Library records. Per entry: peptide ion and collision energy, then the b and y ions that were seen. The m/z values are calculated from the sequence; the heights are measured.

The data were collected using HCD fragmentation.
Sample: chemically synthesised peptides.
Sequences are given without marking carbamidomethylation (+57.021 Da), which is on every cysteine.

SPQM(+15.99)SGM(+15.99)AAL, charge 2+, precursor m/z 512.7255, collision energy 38
132.102 85 y1+
185.092 8 b2+
203.139 25 y2+
460.186 21 b4+
604.240 100 b6+
751.275 37 b7+
822.312 17 b8+

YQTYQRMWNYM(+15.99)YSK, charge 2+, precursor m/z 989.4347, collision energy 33
147.113 38 y1+
234.145 100 y2+
292.129 83 b2+
397.208 79 y3+
636.285 26 b9++
821.350 36 y6+
840.400 27 b6+
843.874 42 y12++
971.440 38 b7+
1157.520 39 b8+
1271.563 51 b9+
1434.626 26 b10+

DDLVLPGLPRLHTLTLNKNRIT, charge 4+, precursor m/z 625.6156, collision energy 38
120.066 20 y1+
231.061 59 b2+
344.145 85 b3+
389.251 14 y3+
443.214 23 b4+
480.285 5 y8++
503.294 9 y4+
556.298 10 b5+
587.351 10 y10++
631.389 20 y5+
648.722 82 y17+++
686.416 14 y18+++
710.372 9 b7+
745.432 27 y6+
839.000 35 y14++
858.516 14 y7+
895.542 6 y15++
924.052 39 y16++
959.563 27 y8+
972.579 100 y17++
1029.121 7 y18++

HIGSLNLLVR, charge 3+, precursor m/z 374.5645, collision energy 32
175.119 96 y1+
194.139 3 y3++
251.150 49 b2+
274.187 100 y2+
308.172 7 b3+
387.271 75 y3+
395.204 60 b4+
500.355 35 y4+
508.288 24 b5+
614.398 12 y5+
622.331 33 b6+

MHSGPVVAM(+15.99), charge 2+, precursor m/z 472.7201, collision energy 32
166.053 100 y1+
237.090 55 y2+
269.107 19 b2+
336.159 3 y3+
354.679 1 b7++
356.139 7 b3+
390.197 2 b8++
413.160 5 b4+
510.213 1 b5+
532.280 1 y5+
609.281 32 b6+
708.350 27 b7+
779.387 14 b8+

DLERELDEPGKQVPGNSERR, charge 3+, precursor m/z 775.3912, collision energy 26
175.119 19 y1+
331.220 16 y2+
408.210 9 y7++
521.773 4 y9++
662.858 70 y12++
705.847 9 b12++
718.359 9 y6+
727.379 100 y13++
755.381 19 b13++
756.389 13 b6+
815.412 18 y7+
841.434 4 y15++
871.416 54 b7+
905.956 6 y16++
997.477 9 b18++
1000.458 34 b8+
1075.527 14 b19++
1154.532 4 b10+

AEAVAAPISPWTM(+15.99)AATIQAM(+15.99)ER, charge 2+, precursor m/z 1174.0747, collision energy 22
175.119 3 y1+
272.124 3 b3+
304.162 2 y2+
371.193 6 b4+
442.230 15 b5+
451.197 2 y3+
513.267 56 b6+
522.234 7 y4+
610.320 4 b7+
650.293 20 y5+
723.404 16 b8+
763.377 6 y6+
769.361 3 y13++
810.436 20 b9+
812.877 3 y14++
864.424 9 y7+
917.945 100 y16++
935.461 6 y8+
953.464 32 y17++
988.982 15 y18++
1006.499 4 y9+
1038.516 4 y19++
1074.035 6 y20++
1093.568 3 b11+
1153.534 3 y10+
1194.615 2 b12+
1254.582 3 y11+
1341.651 2 b13+
1483.725 5 b15+
1537.714 34 y13+
1584.773 2 b16+
1624.746 26 y14+
1697.857 7 b17+
1825.915 1 b18+
1834.883 52 y16+
1905.920 6 y17+
1976.957 2 y18+

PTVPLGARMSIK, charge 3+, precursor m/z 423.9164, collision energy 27
147.113 7 y1+
199.108 11 b2+
260.197 1 y2+
298.176 3 b3+
347.229 1 y3+
353.207 1 y6++
381.718 1 y7++
395.229 1 b4+
396.740 1 b8++
438.260 2 y8++
462.260 1 b9++
478.269 3 y4+
486.787 100 y9++
505.776 3 b10++
508.313 1 b5+
536.321 23 y10++
562.318 1 b11++
565.334 1 b6+
586.845 13 y11++
636.372 1 b7+
705.408 1 y6+
762.429 6 y7+
875.513 3 y8+
972.566 7 y9+
1010.545 1 b10+

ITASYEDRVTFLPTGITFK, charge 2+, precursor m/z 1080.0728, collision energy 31
147.113 27 y1+
215.139 8 b2+
294.181 48 y2+
373.208 5 b4+
395.229 76 y3+
508.313 10 y4+
518.259 1 b9++
536.271 1 b5+
565.334 25 y5+
642.317 4 b11++
666.382 6 y6+
690.406 14 y12++
698.859 5 b12++
747.385 1 b13++
747.919 5 y13++
763.435 100 y7+
780.341 5 b7+
826.420 3 b15++
876.519 14 y8+
893.972 1 y15++
933.486 3 b17++
936.442 8 b8+
973.007 5 y17++
1035.510 8 b9+
1124.635 7 y10+
1136.558 10 b10+
1223.703 4 y11+
1283.627 24 b11+
1379.805 7 y12+
1396.711 72 b12+
1494.832 2 y13+
1594.811 4 b14+
1623.874 1 y14+
1651.833 5 b15+
1764.917 5 b16+
1865.964 2 b17+

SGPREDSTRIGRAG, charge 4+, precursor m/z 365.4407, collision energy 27
145.061 6 b2+
147.076 1 y2+
199.611 1 b4++
237.145 1 y5++
315.196 1 y6++
360.199 3 y4+
365.720 11 y7++
406.550 5 y11+++
409.236 19 y8++
438.229 2 b12+++
438.901 100 y12+++
457.908 81 y13+++
466.749 4 y9++
473.283 4 y5+
531.270 4 y10++

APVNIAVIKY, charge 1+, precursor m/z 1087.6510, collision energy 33
169.097 7 b2+
268.166 11 b3+
310.176 17 y2+
382.208 50 b4+
423.260 5 y3+
495.293 100 b5+
522.329 5 y4+
566.330 82 b6+
593.366 17 y5+
665.398 74 b7+
706.450 4 y6+
778.482 29 b8+
820.493 5 y7+
906.577 3 b9+

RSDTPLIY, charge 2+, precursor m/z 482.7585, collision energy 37
182.081 39 y1+
230.611 1 b4++
244.140 1 b2+
279.138 3 b5++
295.165 6 y2+
359.167 23 b3+
460.215 58 b4+
557.268 5 b5+
670.352 100 b6+
783.436 14 b7+

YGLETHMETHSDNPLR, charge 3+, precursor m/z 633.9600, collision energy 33
175.119 37 y1+
221.092 64 b2+
288.203 2 y2+
334.176 22 b3+
385.256 25 y3+
419.712 29 y7++
463.219 7 b4+
470.236 27 y8++
499.299 75 y4+
534.757 8 y9++
564.266 5 b5+
600.277 45 y10++
614.326 29 y5+
643.777 3 b11++
668.807 84 y11++
701.358 100 y6+
719.331 82 y12++
758.312 11 b13++
783.852 54 y13++
806.838 3 b14++
832.366 7 b7+
838.417 30 y7+
840.394 32 y14++
868.905 77 y15++
939.464 27 y8+
961.408 8 b8+
1062.456 7 b9+
1068.507 32 y9+
1199.547 33 y10+
1336.606 4 y11+
1437.654 2 y12+

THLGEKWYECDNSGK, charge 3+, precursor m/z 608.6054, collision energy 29
147.113 24 y1+
204.134 11 y2+
239.114 78 b2+
291.166 6 y3+
352.198 29 b3+
405.209 14 y4+
409.219 4 b4+
426.722 6 b7++
508.253 5 b8++
520.236 5 y5+
538.262 10 b5+
572.775 10 b9++
579.730 3 y9++
643.777 13 y10++
666.357 8 b6+
680.267 27 y6+
710.304 7 b11++
736.809 51 y12++
793.351 100 y13++
809.309 32 y7+
972.373 42 y8+
1158.452 24 y9+